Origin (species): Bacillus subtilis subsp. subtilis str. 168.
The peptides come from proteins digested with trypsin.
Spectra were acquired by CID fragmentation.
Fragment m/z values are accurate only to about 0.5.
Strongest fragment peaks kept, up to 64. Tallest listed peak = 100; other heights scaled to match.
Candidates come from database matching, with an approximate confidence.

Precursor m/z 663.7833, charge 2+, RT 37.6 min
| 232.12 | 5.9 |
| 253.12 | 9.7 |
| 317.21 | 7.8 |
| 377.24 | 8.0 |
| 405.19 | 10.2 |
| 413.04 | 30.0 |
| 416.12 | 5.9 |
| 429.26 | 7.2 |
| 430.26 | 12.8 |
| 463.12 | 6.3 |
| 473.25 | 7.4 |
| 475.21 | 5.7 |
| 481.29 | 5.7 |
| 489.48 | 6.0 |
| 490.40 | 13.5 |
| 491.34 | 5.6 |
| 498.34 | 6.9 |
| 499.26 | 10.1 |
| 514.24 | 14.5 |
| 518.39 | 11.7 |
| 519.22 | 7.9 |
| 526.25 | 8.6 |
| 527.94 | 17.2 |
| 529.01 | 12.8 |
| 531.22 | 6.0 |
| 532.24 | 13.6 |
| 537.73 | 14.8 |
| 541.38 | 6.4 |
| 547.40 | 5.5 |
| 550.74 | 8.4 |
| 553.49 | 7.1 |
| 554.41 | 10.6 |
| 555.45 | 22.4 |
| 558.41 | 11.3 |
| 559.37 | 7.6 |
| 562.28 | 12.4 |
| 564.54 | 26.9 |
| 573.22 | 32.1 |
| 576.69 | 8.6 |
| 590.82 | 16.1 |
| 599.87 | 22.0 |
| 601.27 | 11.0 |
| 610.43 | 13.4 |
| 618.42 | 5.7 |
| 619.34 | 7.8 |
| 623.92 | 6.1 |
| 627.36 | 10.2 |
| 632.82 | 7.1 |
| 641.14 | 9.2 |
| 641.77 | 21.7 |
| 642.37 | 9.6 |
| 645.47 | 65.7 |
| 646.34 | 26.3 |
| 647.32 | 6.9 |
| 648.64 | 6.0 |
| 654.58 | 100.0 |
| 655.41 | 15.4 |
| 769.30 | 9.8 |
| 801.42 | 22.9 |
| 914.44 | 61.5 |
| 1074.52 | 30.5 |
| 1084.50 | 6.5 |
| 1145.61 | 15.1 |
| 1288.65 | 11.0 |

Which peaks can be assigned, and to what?
253.12	y2 +AY
413.04	y3 +C(cam)
526.25	y4 +I
769.30	y6 +NE
1084.50	y9 +ADE
429.26	b4
558.41	b5 +E
801.42	b7 +NE
914.44	b8 +I
1074.52	b9 +C(cam)
1145.61	b10 +A
573.22	b10++
541.38	b5-NH3
654.58	precursor-H2O++

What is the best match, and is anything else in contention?
1. NKADENEIC(cam)AY 99%

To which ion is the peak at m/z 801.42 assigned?
Peak at m/z 801.42, assigned b7: the first 7 residues (NKADENE), charge 1+.

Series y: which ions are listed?
y2, y3, y4, y6 and y9.

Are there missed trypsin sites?
No cut occurred after K2, so the count is 1.

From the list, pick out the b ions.
b4, b5, b7, b8, b9 and b10.